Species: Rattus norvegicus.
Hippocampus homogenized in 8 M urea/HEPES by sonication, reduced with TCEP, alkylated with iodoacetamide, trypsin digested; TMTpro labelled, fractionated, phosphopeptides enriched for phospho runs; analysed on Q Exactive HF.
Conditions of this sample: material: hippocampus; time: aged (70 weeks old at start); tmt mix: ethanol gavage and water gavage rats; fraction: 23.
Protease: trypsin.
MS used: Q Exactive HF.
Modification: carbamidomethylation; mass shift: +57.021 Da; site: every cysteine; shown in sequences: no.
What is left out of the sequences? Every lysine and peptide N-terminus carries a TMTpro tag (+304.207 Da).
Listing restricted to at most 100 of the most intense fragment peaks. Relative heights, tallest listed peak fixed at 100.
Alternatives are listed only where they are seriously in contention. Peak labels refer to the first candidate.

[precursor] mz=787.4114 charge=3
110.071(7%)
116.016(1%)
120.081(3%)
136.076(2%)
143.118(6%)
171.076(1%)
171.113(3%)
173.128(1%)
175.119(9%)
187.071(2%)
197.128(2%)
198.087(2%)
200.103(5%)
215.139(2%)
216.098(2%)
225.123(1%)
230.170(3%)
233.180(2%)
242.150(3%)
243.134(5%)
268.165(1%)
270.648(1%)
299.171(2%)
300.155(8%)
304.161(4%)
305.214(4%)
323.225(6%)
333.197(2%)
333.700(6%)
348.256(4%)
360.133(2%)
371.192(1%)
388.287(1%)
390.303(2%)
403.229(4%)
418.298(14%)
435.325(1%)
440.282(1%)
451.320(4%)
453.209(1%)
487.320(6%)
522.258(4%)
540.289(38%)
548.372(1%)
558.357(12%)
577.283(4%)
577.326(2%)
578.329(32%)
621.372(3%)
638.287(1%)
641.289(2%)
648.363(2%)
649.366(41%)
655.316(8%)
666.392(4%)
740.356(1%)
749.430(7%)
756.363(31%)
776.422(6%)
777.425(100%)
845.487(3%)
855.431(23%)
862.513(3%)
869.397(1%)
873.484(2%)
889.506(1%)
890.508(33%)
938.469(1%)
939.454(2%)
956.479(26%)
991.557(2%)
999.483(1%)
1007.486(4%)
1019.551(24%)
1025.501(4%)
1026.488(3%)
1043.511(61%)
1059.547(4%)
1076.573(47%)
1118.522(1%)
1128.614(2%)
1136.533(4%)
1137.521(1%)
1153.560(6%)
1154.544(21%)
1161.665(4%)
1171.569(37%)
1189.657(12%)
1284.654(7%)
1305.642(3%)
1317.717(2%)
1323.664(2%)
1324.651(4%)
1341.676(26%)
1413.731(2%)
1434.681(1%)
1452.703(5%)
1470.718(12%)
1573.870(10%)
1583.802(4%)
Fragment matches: 110.071: imm. H, 143.118: internal GL-CO, 171.113: internal GL, 175.119: y1, 187.071: internal EG, 198.087: internal QS-H2O, 200.103: internal AQ, 215.139: internal LE-CO, 216.098: internal QS, 225.123: internal LE-H2O, 242.150: internal QL, 243.134: internal LE, 270.648: y4++, 299.171: internal GLQ, 300.155: internal LEG, 304.161: y2, 305.214: intact tag, 360.133: internal CAQ, 371.192: internal QLE, 390.303: a1, 403.229: y3, 418.298: b1, 453.209: internal VTDH, 522.258: y9++, 540.289: y4, 577.283: y10-H2O++, 578.329: b2, 621.372: a3, 638.287: y5-NH3, 649.366: b3, 655.316: y5, 749.430: a4, 756.363: y6, 777.425: b4, 855.431: y7, 862.513: a5, 873.484: b5-NH3, 890.508: b5, 938.469: y8-H2O, 939.454: y8-NH3, 956.479: y8, 991.557: a6, 1019.551: b6, 1025.501: y9-H2O, 1026.488: y9-NH3, 1043.511: y9, 1059.547: b7-NH3, 1076.573: b7, 1153.560: y10-H2O, 1154.544: y10-NH3, 1161.665: a8, 1171.569: y10, 1189.657: b8, 1284.654: y11, 1317.717: b9, 1323.664: y12-H2O, 1324.651: y12-NH3, 1341.676: y12, 1452.703: y13-H2O, 1470.718: y13, 1583.802: y14
Assignment: LCAQLEGLQSTVTDHVER (confidence 99%)
Modified residues: only the fixed ones
Calculated mass: 2359.2126 Da
Mass error: -0.1 ppm
Protein's organism: Rattus norvegicus